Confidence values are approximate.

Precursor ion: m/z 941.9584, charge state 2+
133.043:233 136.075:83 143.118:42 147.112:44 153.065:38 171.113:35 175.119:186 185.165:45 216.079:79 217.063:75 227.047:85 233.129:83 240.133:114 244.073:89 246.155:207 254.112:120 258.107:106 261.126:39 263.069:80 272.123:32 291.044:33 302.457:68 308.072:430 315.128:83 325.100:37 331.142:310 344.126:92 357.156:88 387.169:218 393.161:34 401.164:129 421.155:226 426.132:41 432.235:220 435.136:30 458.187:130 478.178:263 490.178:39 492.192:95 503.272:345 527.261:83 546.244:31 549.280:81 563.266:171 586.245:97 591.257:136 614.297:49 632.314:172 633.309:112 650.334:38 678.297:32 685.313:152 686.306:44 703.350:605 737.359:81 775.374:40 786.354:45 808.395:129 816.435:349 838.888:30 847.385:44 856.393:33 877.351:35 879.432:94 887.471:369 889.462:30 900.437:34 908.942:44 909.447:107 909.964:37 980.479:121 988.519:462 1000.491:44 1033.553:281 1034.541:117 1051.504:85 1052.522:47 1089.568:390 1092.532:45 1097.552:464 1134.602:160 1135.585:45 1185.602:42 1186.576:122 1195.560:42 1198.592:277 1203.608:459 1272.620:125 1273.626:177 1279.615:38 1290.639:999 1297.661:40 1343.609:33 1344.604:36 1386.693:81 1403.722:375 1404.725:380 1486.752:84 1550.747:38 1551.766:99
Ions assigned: 175.119 is y1+, 254.112 is b2-H2O+, 272.123 is b2+, 401.164 is b3+, 458.187 is b4+, 549.280 is y9++, 586.245 is b5+, 685.313 is b6+, 786.354 is b7+, 980.479 is b9+, 1000.491 is y8+, 1033.553 is y9-CH4SO+, 1097.552 is y9+, 1134.602 is y10-CH4SO+, 1198.592 is y10+, 1297.661 is y11+
Assignment: (ac)-TQEGQVTPPPVM(ox)WAQR (0.90)
Elemental formula: C82H127N23O26S | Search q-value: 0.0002 | Observed mass: 1881.902 Da
Looks chimeric with: AVC(cam)M(ox)LSNTTAIAEAWAR/2 at m/z 940.95, with 171.113 is b2+, 246.155 is y2+, 331.142 is b3+, 432.235 is y3+, 478.178 is b4+, 503.272 is y4+, 591.257 is b5+, 632.314 is y5+, 678.297 is b6+, 703.350 is y6+, 816.435 is y7+, 887.471 is y8+, 988.519 is y9+, 1089.568 is y10+, 1203.608 is y11+, 1290.639 is y12+, 1403.722 is y13+

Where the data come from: Organism of origin: Nasonia vitripennis. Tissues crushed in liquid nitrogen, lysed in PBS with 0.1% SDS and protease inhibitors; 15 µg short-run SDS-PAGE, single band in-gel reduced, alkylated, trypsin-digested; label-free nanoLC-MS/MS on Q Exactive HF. Enzyme used for proteolysis: trypsin. Spectra from Q Exactive HF.